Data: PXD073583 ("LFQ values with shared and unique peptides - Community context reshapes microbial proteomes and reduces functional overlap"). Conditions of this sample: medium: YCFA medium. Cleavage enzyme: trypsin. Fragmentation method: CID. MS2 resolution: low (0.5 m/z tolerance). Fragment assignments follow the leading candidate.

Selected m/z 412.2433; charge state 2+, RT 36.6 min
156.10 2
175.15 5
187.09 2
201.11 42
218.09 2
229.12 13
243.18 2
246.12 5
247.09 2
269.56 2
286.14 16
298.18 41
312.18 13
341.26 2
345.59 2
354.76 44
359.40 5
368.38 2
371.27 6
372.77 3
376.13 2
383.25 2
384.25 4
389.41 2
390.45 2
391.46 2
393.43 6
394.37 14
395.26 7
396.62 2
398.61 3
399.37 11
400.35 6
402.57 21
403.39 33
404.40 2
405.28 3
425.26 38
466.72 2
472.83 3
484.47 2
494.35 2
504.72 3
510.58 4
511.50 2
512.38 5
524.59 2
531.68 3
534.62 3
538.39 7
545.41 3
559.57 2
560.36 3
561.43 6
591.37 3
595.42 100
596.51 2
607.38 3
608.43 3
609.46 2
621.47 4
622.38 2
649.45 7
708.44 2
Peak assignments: 175.15 (y1 +R) | 312.18 (y2 +H) | 425.26 (y3 +L) | 538.39 (y4 +L) | 595.42 (y5 +G) | 298.18 (y5^2) | 354.76 (y6^2 +I) | 229.12 (b2 +DI) | 286.14 (b3 +G) | 399.37 (b4 +L) | 512.38 (b5 +L) | 649.45 (b6 +H) | 201.11 (a2) | 371.27 (a4) | 403.39 (parent-H2O^2) | 596.51 (y5 M+1)
ID: DIGLLHR 0.99
Modified residues: none | Elemental formula: C36H62N12O10 | Calculated mass: 822.4712 Da | Precursor error: +1.0 ppm | Intensity explained: 70% | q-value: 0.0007 | Protein match: Ubiquinone biosynthesis protein (SAMN02745229_01669, A0A1M5YSX0) | Protein positions: 144-150 | Taxon: Butyrivibrio fibrisolvens | Stretches of unproven order: none